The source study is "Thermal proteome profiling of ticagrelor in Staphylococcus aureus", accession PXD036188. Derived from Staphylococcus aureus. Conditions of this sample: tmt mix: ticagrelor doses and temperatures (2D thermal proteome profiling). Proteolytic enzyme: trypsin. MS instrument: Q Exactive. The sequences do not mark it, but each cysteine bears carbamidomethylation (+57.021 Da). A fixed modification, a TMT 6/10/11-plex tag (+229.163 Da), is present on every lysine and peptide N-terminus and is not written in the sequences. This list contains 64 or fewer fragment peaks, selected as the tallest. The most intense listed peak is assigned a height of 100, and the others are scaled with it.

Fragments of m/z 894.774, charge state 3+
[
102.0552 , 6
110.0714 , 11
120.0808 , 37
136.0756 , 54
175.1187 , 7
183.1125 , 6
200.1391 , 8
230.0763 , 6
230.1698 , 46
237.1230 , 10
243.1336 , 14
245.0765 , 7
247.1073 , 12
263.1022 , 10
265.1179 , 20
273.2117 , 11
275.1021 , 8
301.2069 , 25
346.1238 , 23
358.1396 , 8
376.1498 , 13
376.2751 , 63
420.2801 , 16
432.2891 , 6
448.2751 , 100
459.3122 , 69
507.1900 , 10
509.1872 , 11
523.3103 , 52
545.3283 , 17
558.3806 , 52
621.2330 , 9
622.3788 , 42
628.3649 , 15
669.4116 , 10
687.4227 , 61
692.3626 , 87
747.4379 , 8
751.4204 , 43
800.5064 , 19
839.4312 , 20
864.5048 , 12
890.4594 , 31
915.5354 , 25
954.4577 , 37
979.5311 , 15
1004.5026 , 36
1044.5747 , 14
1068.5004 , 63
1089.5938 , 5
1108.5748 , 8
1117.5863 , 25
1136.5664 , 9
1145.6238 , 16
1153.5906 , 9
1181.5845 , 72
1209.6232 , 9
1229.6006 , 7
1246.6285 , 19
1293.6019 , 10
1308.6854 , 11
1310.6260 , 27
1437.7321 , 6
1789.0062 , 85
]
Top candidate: AFPM[+15.9949]FDNIEYTEDIEVM[+15.9949]K (confidence 99%)
Modifications: oxidation on M4 and oxidation on M17 | Calculated monoisotopic mass: 2681.3010 Da | Bonds covered: 17 of 17 | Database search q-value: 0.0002 | From protein: Probable malate:quinone oxidoreductase 2 (mqo2, P65424) | Neutral mass: 2681.300 Da
Annotation: 448.28 b2, 692.36 b4, 1181.58 b8, 459.31 y2-CH4SO, 1068.50 b7, 376.28 y1, 687.42 y4-CH4SO, 136.08 imm(Y), 558.38 y3-CH4SO, 523.31 y2, 230.17 whole tag, 751.42 y4, 622.38 y3, 954.46 b6, 120.08 imm(F), 1004.50 b7-CH4SO, 890.46 b6-CH4SO, 1310.63 b9, 1117.59 b8-CH4SO, 915.54 y6-CH4SO, 301.21 b1, 346.12 int TED, 839.43 b5, 265.12 int YT, 800.51 y5-CH4SO, 1246.63 b9-CH4SO, 545.33 b3, 420.28 a2, 1145.62 y8-CH4SO, 979.53 y6, 628.36 b4-CH4SO, 1044.57 y7-CH4SO, 243.13 int IE, 864.50 y5, 247.11 int YT-H2O, 1308.69 y9-CH4SO, 273.21 a1, 509.19 int YTED, 1293.60 b9-NH3, 263.10 int FD, 507.19 int PM[+15.9949]FD, 237.12 int YT-CO, 1209.62 y8, 1153.59 a8, 621.23 int PM[+15.9949]FDN, 1108.57 y7, 245.08 int ED, 102.06 imm(E), 1437.73 y10-CH4SO, 230.08 int DN